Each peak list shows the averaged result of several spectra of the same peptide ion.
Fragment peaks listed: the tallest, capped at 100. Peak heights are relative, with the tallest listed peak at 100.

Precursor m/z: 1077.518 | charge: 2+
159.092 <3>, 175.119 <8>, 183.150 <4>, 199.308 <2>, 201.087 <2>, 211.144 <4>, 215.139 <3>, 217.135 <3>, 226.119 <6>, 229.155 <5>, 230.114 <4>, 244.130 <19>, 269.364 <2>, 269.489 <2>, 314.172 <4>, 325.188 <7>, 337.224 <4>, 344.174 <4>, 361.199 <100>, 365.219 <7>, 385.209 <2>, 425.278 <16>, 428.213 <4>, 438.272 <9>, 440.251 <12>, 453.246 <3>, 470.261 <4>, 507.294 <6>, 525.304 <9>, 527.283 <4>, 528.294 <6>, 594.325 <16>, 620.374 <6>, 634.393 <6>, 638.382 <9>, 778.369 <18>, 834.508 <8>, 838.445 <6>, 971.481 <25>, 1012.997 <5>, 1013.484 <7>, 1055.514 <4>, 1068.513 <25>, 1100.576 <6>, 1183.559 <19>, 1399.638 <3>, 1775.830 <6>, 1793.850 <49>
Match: EALAVDRTDGISMTFADWR, 0.99
Mods: none; Theoretical neutral mass: 2153.0212 Da; Taxon: Escherichia coli
Fragment assignments:
immonium W 159.09
y1 175.12
b2 201.09
b3 314.17
y2-NH3 344.17
y2 361.20
b4 385.21
y13++ 778.37
b8-H2O 838.45
b9 971.48
y18++ 1013.00
y18++ iso1 1013.48
prec-H2O++ 1068.51
y10 1183.56
y12 1399.64
b17-H2O 1775.83
b17 1793.85

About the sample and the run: Sample source (organism): Escherichia coli. Fragmented using HCD.